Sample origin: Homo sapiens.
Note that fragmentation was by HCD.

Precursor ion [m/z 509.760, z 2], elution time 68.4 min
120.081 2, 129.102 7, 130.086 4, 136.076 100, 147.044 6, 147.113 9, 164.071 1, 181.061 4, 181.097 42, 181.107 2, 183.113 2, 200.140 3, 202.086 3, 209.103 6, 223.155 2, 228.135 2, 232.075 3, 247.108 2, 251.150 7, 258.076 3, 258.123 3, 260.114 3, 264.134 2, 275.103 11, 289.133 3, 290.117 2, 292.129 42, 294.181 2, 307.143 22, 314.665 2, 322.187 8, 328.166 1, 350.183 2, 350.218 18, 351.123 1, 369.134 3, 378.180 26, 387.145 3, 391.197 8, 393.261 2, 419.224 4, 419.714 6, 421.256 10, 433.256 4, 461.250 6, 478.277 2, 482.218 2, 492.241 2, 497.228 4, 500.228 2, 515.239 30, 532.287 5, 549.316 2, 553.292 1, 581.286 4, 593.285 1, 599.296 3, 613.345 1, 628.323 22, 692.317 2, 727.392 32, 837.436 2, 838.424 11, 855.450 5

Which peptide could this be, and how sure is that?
{"YQVLHAC[+57.0215]K": "very strong, 99%"}

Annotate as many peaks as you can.
- y_1, 147.113
- y_2, 307.143
- y_3, 378.180
- y_4, 515.239
- y_4++, 258.123
- y_5, 628.323
- y_5++, 314.665
- y_6, 727.392
- y_7, 855.450
- b_2, 292.129
- b_3, 391.197
- y_1-H2O, 129.102
- y_1-NH3, 130.086
- y_2-H2O, 289.133
- y_2-NH3, 290.117
- y_4-H2O, 497.228
- y_7-NH3, 838.424
- y_7-NH3++, 419.714
- b_2-NH3, 275.103
- a_2, 264.134
- HA-CO internal, 181.107
- QV-CO internal, 200.140
- HA internal, 209.103
- LH-CO internal, 223.155
- QV internal, 228.135
- AC[+57.0215] internal, 232.075
- LH internal, 251.150
- LHA internal, 322.187
- VLH internal, 350.218
- HAC[+57.0215] internal, 369.134
- VLHA internal, 421.256
- QVLH internal, 478.277
- LHAC[+57.0215] internal, 482.218
- imm(Y), 136.076

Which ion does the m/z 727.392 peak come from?
m/z 727.392, ion y_6, the last 6 residues (VLHACK), charge 1+.